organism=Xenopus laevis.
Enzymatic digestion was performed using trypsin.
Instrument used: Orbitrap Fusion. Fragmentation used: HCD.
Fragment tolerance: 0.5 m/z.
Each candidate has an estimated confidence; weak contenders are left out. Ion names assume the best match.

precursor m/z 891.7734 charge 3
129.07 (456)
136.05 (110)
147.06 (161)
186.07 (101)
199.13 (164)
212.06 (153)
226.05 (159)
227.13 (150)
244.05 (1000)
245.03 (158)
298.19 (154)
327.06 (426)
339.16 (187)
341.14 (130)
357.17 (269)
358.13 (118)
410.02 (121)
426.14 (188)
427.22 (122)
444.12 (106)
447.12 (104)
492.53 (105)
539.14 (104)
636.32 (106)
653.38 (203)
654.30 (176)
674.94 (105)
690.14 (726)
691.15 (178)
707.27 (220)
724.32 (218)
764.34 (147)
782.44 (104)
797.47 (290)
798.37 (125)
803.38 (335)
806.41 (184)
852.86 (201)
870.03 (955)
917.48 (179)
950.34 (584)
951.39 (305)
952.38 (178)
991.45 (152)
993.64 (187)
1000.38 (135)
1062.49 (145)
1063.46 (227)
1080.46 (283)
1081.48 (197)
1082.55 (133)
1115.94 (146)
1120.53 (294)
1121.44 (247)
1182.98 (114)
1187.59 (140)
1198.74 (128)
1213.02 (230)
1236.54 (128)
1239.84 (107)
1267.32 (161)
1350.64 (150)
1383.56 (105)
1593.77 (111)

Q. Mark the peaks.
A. y1+ +K 147.06 | y2+ +P 244.05 | y6+ 690.14 | y7+ +L 803.38 | y8+ +F 950.34 | y9+ +L 1063.46 | y10+ +G 1120.53 | y14++ 797.47 | b3+ +EKV 357.17 | b7+ 782.44 | b10+ +IGQ 1080.46 | y1-H2O+ 129.07 | y2-H2O+ 226.05 | y3-H2O+ 341.14 | b3-H2O+ 339.16 | b6-H2O+ 636.32 | b7-H2O+ 764.34 | b10-H2O+ 1062.49 | y6+ 13C 691.15 | y8+ 13C 951.39 | b10+ 13C 1081.48 | y10+ 13C 1121.44

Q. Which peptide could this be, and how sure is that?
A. EKVPEAQIGQPNDFGLFLSDEDPK
Certainty: secure, 99%
Close rivals: n/a

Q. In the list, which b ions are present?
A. b3, b7 and b10.

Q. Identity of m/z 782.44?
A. m/z 782.44 is b7+: the first 7 residues (EKVPEAQ), charge 1+.

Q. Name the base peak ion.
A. The peak at m/z 244.05 is the ion y2+, which here means the last 2 residues (PK), charge 1+.

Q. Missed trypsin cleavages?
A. 1, located after K2.